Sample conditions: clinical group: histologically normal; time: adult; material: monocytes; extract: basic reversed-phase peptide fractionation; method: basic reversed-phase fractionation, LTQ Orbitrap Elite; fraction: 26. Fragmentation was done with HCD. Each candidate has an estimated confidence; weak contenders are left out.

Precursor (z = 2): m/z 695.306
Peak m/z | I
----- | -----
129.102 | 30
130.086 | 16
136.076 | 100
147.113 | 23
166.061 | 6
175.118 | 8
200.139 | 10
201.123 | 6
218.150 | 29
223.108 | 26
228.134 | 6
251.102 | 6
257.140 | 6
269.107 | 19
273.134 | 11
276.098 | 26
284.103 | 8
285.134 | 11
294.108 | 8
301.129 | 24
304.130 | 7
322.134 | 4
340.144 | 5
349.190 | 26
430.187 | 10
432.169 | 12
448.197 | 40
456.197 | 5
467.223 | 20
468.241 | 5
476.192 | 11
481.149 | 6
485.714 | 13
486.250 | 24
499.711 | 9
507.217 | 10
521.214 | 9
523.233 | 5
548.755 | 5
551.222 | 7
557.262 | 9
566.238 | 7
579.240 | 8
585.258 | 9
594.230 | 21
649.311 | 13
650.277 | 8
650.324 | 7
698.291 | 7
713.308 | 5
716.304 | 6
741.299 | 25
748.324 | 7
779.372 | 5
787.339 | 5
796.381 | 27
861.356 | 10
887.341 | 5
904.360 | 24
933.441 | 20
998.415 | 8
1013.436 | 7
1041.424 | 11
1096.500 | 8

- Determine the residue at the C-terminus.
  Lysine, symbol K.

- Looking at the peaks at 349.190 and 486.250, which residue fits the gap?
  Gap of 137.060 observed, consistent with residue mass 137.059 for histidine (H).

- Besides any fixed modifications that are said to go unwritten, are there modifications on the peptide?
  Yes, the peptide bears carbamylation on the N-terminus.

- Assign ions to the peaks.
  immonium Y (136.08); internal-YHF (448.20); y1-18 (129.10); y2 (218.15); y6 (796.38); b2-18 (276.10); y3 (349.19); b5 (741.30); y4 (486.25); b6 (904.36); internal-YH (301.13); y1 (147.11); b4 (594.23); y7 (933.44); y7^2+ (467.22); internal-HM (269.11); y1-17 (130.09); y5 (649.31); internal-YHM (432.17); internal-HF (285.13); internal-YH-28 (273.13); b7 (1041.42); y2-18 (200.14); internal-HFYH (585.26); b7^2+ (521.21); b2 (294.11); y8 (1096.50); internal-FYHM (579.24); a4 (566.24); internal-HF-28 (257.14); y2-17 (201.12); a5 (713.31); internal-HMA (340.14); y4-18 (468.24); y8^2+ (548.76)

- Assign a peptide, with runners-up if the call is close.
  1. [+43.0058]-SYYHFYHMAK (99%)